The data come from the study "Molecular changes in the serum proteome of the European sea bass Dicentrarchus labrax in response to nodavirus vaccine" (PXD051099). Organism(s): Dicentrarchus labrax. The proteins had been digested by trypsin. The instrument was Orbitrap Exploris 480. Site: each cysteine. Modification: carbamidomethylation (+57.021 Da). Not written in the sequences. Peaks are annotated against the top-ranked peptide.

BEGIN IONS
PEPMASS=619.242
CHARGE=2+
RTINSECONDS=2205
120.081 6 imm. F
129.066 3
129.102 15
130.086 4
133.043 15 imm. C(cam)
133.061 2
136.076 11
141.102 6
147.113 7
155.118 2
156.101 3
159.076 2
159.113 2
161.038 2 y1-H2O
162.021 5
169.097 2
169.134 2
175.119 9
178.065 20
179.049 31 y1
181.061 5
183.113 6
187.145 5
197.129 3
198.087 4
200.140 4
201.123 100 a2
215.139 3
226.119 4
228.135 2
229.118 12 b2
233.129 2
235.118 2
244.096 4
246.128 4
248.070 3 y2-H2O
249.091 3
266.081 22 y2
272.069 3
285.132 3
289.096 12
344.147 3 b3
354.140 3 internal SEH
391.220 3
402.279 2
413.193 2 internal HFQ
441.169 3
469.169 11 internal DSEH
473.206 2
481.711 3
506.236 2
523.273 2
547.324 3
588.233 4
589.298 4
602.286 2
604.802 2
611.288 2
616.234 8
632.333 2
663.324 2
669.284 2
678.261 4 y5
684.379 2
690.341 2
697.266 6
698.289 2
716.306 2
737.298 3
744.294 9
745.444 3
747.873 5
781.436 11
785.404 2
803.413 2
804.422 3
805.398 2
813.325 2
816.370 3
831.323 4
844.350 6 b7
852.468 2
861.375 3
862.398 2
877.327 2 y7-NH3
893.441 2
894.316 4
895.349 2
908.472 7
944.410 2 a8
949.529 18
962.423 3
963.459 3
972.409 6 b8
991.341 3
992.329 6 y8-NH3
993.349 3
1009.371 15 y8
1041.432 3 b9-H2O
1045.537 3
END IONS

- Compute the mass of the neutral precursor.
  1236.469 Da, from (m/z − 1.00728) × 2.

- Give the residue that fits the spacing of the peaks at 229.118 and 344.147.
  Spacing 115.029 -> aspartate (D), residue mass 115.027.

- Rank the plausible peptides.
  DIDSEHFQSC
Conf.: very high